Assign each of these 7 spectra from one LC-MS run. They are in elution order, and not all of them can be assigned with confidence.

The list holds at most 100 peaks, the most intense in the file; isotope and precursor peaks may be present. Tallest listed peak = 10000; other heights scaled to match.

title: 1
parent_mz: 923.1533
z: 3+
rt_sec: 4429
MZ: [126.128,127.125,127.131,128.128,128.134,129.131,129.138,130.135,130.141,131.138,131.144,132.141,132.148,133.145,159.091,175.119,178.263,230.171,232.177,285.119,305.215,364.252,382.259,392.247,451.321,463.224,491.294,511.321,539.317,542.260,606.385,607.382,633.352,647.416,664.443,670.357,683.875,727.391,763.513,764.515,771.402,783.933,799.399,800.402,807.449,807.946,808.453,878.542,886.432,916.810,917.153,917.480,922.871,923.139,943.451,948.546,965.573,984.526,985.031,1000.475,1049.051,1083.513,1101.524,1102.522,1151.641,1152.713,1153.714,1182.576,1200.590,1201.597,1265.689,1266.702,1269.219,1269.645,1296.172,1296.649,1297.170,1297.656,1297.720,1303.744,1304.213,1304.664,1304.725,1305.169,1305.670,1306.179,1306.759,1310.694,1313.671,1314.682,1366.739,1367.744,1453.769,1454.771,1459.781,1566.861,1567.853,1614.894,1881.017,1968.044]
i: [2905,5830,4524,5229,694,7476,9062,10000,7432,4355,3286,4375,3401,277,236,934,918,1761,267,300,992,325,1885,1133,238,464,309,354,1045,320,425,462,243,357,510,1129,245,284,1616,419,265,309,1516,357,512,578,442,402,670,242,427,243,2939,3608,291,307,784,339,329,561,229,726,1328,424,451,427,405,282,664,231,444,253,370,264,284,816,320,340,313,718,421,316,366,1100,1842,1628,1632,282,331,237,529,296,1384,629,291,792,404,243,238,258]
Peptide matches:
- (+304.21)-SFMESGGTVLSTNWSDVGK(+304.21)R as its M+1 isotope, 0.99
PTMs: a TMTpro tag on the N-terminus and a TMTpro tag on K19; Chemical formula: C108[13C]14H194N28[15N]4O38S; Theoretical neutral mass: 2765.4304 Da; Precursor neutral mass: 2766.438 Da (M+1 peak); Stretches of unproven order: G18-K19
Fragment matches: reporter ion (126.128) | reporter ion (127.125) | reporter ion (127.131) | reporter ion (128.128) | reporter ion (128.134) | reporter ion (129.131) | reporter ion (129.138) | reporter ion (130.135) | reporter ion (130.141) | reporter ion (131.138) | reporter ion (131.144) | reporter ion (132.141) | reporter ion (132.148) | reporter ion (133.145) | immonium W (159.091) | y1 (175.119) | cleaved tag (305.215) | a1 (364.252) | y4^2+ (382.259) | b1 (392.247) | a2 (511.321) | b2 (539.317) | y8^2+ (633.352) | y3-17 (647.416) | y3 (664.443) | b3 (670.357) | y9^2+ (683.875) | y10^2+ (727.391) | y4 (763.513) | y4 isotope (764.515) | a4 (771.402) | y11^2+ (783.933) | b4 (799.399) | b4 isotope (800.402) | y5 (878.542) | b5 (886.432) | prec-18^3+ (916.810) | prec-18^3+ isotope (917.153) | prec-18^3+ 2nd isotope (917.480) | b6 (943.451) | y6-17 (948.546) | y6 (965.573) | y16^2+ (984.526) | y16^2+ isotope (985.031) | b7 (1000.475) | y17^2+ (1049.051) | b8-18 (1083.513) | b8 (1101.524) | b8 isotope (1102.522) | y7 (1151.641) | b9-18 (1182.576) | b9 (1200.590) | b9 isotope (1201.597) | y8 (1265.689) | y8 isotope (1266.702) | b10 (1313.671) | b10 isotope (1314.682) | y9 (1366.739) | y9 isotope (1367.744) | y10 (1453.769) | y10 isotope (1454.771) | y11 (1566.861) | y11 isotope (1567.853) | y15 (1881.017) | y16 (1968.044)

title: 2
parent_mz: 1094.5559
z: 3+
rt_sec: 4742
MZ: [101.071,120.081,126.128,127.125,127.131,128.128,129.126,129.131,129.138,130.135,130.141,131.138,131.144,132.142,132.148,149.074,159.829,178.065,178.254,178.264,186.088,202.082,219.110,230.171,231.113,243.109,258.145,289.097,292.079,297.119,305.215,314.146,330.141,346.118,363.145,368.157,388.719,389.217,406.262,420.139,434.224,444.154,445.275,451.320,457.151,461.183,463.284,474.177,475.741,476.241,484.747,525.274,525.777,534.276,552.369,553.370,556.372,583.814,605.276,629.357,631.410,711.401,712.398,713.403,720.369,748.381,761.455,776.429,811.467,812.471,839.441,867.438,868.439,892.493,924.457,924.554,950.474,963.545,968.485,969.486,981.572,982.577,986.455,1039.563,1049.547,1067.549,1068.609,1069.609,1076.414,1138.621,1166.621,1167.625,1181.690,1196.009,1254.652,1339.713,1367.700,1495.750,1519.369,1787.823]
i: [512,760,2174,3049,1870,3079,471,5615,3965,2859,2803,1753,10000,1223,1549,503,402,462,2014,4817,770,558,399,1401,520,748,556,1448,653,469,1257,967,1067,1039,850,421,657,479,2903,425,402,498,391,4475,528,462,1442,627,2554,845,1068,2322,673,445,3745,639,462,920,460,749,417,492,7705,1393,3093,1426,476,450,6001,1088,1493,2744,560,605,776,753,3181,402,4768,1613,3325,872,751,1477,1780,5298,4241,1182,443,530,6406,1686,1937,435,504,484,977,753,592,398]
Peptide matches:
- (+304.21)-TGPC(+57.02)FTVVSNQMC(+57.02)QGQLSGIVC(+57.02)TK(+304.21) as its M+1 isotope, 0.98
PTMs: a TMTpro tag on the N-terminus, carbamidomethylation on C4, carbamidomethylation on C13, carbamidomethylation on C22 and a TMTpro tag on K24; Chemical formula: C126[13C]14H232N34[15N]4O43S4; Theoretical neutral mass: 3279.6369 Da; Precursor neutral mass: 3280.646 Da (M+1 peak); Stretches of unproven order: P3-C4, S9-N10, M12-Q16
Fragment matches: immonium Q (101.071) | immonium F (120.081) | reporter ion (126.128) | reporter ion (127.125) | reporter ion (127.131) | reporter ion (128.128) | reporter ion (129.126) | reporter ion (129.131) | reporter ion (129.138) | reporter ion (130.135) | reporter ion (130.141) | reporter ion (131.138) | reporter ion (131.144) | reporter ion (132.142) | reporter ion (132.148) | QG internal (186.088) | SN internal (202.082) | NQ internal (243.109) | LSG internal (258.145) | C(+57.02)Q internal (289.097) | MC(+57.02) internal (292.079) | cleaved tag (305.215) | QGQ internal (314.146) | SNQ internal (330.141) | C(+57.02)QG internal (346.118) | b1 (406.262) | QMC(+57.02) internal (420.139) | b2-18 (445.275) | y1 (451.320) | SNQM internal (461.183) | b2 (463.284) | C(+57.02)QGQ internal (474.177) | y2 (552.369) | y2 isotope (553.370) | PC(+57.02)FTV internal (605.276) | y3 (712.398) | y3 isotope (713.403) | b4 (720.369) | y4 (811.467) | y4 isotope (812.471) | a5 (839.441) | b5 (867.438) | b5 isotope (868.439) | y5 (924.554) | b6-18 (950.474) | b6 (968.485) | b6 isotope (969.486) | y6 (981.572) | y6 isotope (982.577) | a7 (1039.563) | b7-18 (1049.547) | b7 (1067.549) | y7 (1068.609) | y7 isotope (1069.609) | a8 (1138.621) | b8 (1166.621) | b8 isotope (1167.625) | y8 (1181.690) | b10 (1367.700) | b11 (1495.750)

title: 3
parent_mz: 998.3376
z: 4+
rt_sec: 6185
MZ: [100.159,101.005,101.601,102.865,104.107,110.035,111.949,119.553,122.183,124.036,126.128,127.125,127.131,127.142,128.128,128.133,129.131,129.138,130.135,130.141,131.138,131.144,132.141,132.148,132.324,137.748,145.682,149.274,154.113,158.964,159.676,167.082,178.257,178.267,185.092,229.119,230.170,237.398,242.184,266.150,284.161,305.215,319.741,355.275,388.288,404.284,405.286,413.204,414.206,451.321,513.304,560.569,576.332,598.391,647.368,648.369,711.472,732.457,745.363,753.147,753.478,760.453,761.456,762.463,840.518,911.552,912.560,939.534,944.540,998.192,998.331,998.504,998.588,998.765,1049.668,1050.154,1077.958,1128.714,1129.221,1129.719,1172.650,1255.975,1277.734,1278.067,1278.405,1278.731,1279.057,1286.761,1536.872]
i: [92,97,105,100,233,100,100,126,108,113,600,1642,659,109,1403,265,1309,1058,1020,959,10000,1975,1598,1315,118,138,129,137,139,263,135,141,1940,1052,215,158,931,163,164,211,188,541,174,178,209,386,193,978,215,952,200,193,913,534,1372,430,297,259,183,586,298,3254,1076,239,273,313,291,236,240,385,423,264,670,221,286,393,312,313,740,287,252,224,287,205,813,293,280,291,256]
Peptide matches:
- (+304.21)-VGDAIPSVEVFEGEPGK(+304.21)K(+304.21)VNLAELFK(+304.21) as its M+1 isotope, 0.80
- (+304.21)-VGDAIPSVEVFEGEPGK(+304.21)K(+304.21)VN(+0.98)LAELFK(+304.21), 0.05
Precursor neutral mass: 3989.321 Da (M+1 peak)
Fragment matches for the leading candidate: reporter ion (126.128) | reporter ion (127.125) | reporter ion (127.131) | reporter ion (128.128) | reporter ion (128.133) | reporter ion (129.131) | reporter ion (129.138) | reporter ion (130.135) | reporter ion (130.141) | reporter ion (131.138) | reporter ion (131.144) | reporter ion (132.141) | reporter ion (132.148) | PSV-18 internal (266.150) | PSV internal (284.161) | cleaved tag (305.215) | b1 (404.284) | b1 isotope (405.286) | PSVE internal (413.204) | PSVE internal isotope (414.206) | y1 (451.321) | b3 (576.332) | y2 (598.391) | b4 (647.368) | b4 isotope (648.369) | y3 (711.472) | a5 (732.457) | b5 (760.453) | b5 isotope (761.456) | b5 2nd isotope (762.463) | y4 (840.518) | y5 (911.552) | y5 isotope (912.560) | b7 (944.540) | y12^2+ (1128.714) | y12^2+ isotope (1129.221) | y12^2+ 2nd isotope (1129.719) | b9 (1172.650)

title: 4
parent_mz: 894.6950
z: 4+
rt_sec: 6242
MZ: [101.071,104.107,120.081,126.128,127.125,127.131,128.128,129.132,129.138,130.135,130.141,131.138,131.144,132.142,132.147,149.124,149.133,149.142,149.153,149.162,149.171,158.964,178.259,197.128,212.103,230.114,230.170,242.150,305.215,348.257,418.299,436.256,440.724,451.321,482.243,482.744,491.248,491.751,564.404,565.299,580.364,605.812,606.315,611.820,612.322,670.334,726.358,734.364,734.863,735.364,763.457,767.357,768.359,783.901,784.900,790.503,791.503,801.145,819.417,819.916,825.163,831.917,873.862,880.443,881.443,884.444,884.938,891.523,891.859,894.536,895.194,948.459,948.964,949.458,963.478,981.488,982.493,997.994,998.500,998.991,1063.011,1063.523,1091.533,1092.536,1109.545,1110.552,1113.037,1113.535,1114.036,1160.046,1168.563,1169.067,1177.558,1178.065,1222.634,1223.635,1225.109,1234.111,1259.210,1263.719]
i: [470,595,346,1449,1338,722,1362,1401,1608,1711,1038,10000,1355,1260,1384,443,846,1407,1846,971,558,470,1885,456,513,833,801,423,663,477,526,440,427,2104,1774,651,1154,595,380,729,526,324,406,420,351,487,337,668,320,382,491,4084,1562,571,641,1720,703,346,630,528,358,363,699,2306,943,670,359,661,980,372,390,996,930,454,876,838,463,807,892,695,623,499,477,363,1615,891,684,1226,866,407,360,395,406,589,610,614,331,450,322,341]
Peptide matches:
- (+304.21)-MESDLTQLQTEVEEAVQEC(+57.02)RNAEEK(+304.21) as its M+1 isotope, 0.95
PTMs: a TMTpro tag on the N-terminus, carbamidomethylation on C19 and a TMTpro tag on K25; Chemical formula: C135[13C]14H246N36[15N]4O56S2; Theoretical neutral mass: 3573.7424 Da; Precursor neutral mass: 3574.751 Da (M+1 peak); Stretches of unproven order: S3-D4, T10-E11, C19-E23
Fragment matches: immonium Q (101.071) | reporter ion (126.128) | reporter ion (127.125) | reporter ion (127.131) | reporter ion (128.128) | reporter ion (129.132) | reporter ion (129.138) | reporter ion (130.135) | reporter ion (130.141) | reporter ion (131.138) | reporter ion (131.144) | reporter ion (132.142) | reporter ion (132.147) | cleaved tag (305.215) | b1 (436.256) | y1 (451.321) | b2 (565.299) | y2 (580.364) | y7^2+ (605.812) | y7^2+ isotope (606.315) | y8^2+ (670.334) | y9^2+ (734.364) | y9^2+ isotope (734.863) | y9^2+ 2nd isotope (735.364) | b4 (767.357) | b4 isotope (768.359) | y10^2+ (783.901) | y11^2+ (819.417) | y11^2+ isotope (819.916) | b5 (880.443) | b5 isotope (881.443) | y13^2+ (948.459) | y13^2+ isotope (948.964) | y13^2+ 2nd isotope (949.458) | b6-18 (963.478) | b6 (981.488) | b6 isotope (982.493) | y14^2+ (997.994) | y14^2+ isotope (998.500) | b7-18 (1091.533) | b7-18 isotope (1092.536) | b7 (1109.545) | b7 isotope (1110.552) | y16^2+ (1113.037) | y16^2+ isotope (1113.535) | y16^2+ 2nd isotope (1114.036) | y17-17^2+ (1168.563) | y17-17^2+ isotope (1169.067) | b8 (1222.634) | b8 isotope (1223.635) | y18-17^2+ (1225.109)

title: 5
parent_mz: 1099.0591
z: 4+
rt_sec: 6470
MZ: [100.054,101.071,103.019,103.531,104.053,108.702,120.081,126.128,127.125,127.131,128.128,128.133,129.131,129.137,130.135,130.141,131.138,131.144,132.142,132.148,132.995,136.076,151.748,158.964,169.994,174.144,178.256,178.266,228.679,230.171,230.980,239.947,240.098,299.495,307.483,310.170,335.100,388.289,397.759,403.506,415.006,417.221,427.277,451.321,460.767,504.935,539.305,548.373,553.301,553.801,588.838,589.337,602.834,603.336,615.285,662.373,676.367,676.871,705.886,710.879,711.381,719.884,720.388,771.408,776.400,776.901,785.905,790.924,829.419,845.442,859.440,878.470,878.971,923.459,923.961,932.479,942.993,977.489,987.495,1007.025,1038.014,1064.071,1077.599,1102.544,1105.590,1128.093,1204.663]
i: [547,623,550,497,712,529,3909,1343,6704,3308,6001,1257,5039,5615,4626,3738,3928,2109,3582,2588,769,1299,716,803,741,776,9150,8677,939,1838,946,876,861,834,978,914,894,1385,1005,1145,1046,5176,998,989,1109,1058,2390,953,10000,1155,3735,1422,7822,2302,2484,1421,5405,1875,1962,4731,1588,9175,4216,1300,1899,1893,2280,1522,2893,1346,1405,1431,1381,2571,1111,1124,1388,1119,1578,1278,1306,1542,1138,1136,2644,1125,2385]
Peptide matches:
- (+304.21)-RIEGGSSNVFSMFEQTQIQEFK(+304.21)EAFTIM(+15.99)DQNR as its M+1 isotope, 0.85
- something unlisted, 0.15
PTMs: a TMTpro tag on the N-terminus, a TMTpro tag on K22 and oxidation on M28; Chemical formula: C179[13C]14H301N47[15N]4O61S2; Theoretical neutral mass: 4391.1812 Da; Precursor neutral mass: 4392.207 Da (M+1 peak); Stretches of unproven order: R1-N8, M12-E14, Q17-D29, Q30-R32
Fragment matches: immonium Q (101.071) | immonium M (104.053) | immonium F (120.081) | reporter ion (126.128) | reporter ion (127.125) | reporter ion (127.131) | reporter ion (128.128) | reporter ion (128.133) | reporter ion (129.131) | reporter ion (129.137) | reporter ion (130.135) | reporter ion (130.141) | reporter ion (131.138) | reporter ion (131.144) | reporter ion (132.142) | reporter ion (132.148) | y3 (417.221) | b8^2+ (553.301) | b8^2+ isotope (553.801) | b9^2+ (602.834) | b9^2+ isotope (603.336) | y5-64 (615.285) | b10^2+ (676.367) | b10^2+ isotope (676.871) | b11-18^2+ (710.879) | b11-18^2+ isotope (711.381) | b11^2+ (719.884) | b11^2+ isotope (720.388) | b12-18^2+ (776.400) | b12-18^2+ isotope (776.901) | y7-64 (829.419) | b14^2+ (923.459) | b14^2+ isotope (923.961) | b15^2+ (987.495) | b16^2+ (1038.014) | a8 (1077.599) | b8 (1105.590) | b9 (1204.663)

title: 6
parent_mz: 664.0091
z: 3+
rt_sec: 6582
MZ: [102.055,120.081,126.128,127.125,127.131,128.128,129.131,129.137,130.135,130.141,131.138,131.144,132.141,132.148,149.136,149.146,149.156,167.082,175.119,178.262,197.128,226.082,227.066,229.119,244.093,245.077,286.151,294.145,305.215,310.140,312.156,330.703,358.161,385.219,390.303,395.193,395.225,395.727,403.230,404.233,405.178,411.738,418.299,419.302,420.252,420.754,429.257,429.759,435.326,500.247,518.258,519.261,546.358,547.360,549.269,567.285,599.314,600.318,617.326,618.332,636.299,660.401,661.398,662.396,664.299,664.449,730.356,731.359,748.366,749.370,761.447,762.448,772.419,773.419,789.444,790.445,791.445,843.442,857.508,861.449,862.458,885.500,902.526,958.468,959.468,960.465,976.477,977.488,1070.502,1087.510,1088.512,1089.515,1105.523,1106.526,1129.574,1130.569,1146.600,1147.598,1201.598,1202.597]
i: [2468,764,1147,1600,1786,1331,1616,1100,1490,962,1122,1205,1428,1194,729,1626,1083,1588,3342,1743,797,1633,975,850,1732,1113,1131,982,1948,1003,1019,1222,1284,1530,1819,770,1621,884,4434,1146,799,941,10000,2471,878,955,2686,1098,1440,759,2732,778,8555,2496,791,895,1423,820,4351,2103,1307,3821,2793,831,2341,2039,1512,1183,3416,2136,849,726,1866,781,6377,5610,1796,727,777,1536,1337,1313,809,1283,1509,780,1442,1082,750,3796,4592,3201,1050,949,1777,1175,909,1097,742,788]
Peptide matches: no peptide assigned
Precursor neutral mass: 1989.005 Da

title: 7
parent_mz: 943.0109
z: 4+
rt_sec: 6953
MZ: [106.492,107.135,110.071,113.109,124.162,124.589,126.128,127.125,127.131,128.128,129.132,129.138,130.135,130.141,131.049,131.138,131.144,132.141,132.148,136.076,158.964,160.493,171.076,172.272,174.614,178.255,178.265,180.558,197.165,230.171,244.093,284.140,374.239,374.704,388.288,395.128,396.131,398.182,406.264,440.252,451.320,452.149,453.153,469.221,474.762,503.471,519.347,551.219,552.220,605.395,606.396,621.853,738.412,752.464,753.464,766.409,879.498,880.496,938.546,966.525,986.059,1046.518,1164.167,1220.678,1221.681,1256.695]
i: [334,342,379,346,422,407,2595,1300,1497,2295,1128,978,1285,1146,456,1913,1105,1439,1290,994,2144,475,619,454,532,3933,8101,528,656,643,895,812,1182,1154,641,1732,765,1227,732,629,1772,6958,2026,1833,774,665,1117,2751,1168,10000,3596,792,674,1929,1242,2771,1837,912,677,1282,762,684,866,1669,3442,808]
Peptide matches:
- (+304.21)-TLSC(+57.02)LSTSTDAASVVHSTDLVVEAIVENLK(+304.21) as its M+1 isotope, 0.90
PTMs: a TMTpro tag on the N-terminus, carbamidomethylation on C4 and a TMTpro tag on K30; Chemical formula: C150[13C]14H277N37[15N]4O56S; Theoretical neutral mass: 3767.0160 Da; Precursor neutral mass: 3768.014 Da (M+1 peak); Stretches of unproven order: S3-C4, T7-A11, A12-V15, H16-L29
Fragment matches: immonium H (110.071) | reporter ion (126.128) | reporter ion (127.125) | reporter ion (127.131) | reporter ion (128.128) | reporter ion (129.132) | reporter ion (129.138) | reporter ion (130.135) | reporter ion (130.141) | reporter ion (131.138) | reporter ion (131.144) | reporter ion (132.141) | reporter ion (132.148) | b1 (406.264) | y1 (451.320) | b2 (519.347) | a4 (738.412) | b4 (766.409) | b5 (879.498) | b5 isotope (880.496) | b6 (966.525) | y15^2+ (986.059) | y19^2+ (1164.167)

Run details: In terms of species, the sample is from Mus musculus. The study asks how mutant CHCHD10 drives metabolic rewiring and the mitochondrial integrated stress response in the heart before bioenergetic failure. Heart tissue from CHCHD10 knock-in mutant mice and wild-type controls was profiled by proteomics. The sample: material: heart. For digestion, trypsin was used. For these measurements the instrument was Orbitrap Fusion Lumos and fragmentation was done by HCD.